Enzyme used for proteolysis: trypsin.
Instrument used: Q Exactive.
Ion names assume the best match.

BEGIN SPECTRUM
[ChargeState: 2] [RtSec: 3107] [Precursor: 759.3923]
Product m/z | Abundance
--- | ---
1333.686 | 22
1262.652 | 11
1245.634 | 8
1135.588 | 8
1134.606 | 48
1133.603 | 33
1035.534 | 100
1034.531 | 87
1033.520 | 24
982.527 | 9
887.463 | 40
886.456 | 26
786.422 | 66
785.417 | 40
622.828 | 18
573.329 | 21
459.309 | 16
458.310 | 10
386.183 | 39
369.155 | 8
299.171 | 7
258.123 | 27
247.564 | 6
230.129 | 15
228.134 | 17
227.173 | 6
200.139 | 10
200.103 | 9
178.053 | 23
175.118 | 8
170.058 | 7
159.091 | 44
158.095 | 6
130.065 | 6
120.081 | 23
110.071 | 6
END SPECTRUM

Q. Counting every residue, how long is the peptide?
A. A total of 13 residues.

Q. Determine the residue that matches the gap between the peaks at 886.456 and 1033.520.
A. Delta = 147.064; match: phenylalanine (F) (residue mass 147.068).

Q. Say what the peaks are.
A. y1 +R (175.118); y4 +LIG (458.310); y5 +D (573.329); y7 +PD (785.417); y8 +T (886.456); y9 +F (1033.520); b2 +WA (258.123); b3 +Q (386.183); y1-NH3 (158.095); b3-NH3 (369.155); a2 (230.129); int AQV (299.171); imm(F) (120.081); imm(W) (159.091)

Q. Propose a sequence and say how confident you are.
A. {"WAQVFTPDDLIGR": "99%"}

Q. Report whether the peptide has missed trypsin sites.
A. Missed cleavages: none.

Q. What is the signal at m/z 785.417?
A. The ion y7 gives the peak at m/z 785.417; it corresponds to the last 7 residues (PDDLIGR), charge 1+.

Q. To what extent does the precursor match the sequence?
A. The error is +1.7 ppm, given a calculated m/z of 759.3910.

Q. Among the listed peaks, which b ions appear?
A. b2 and b3.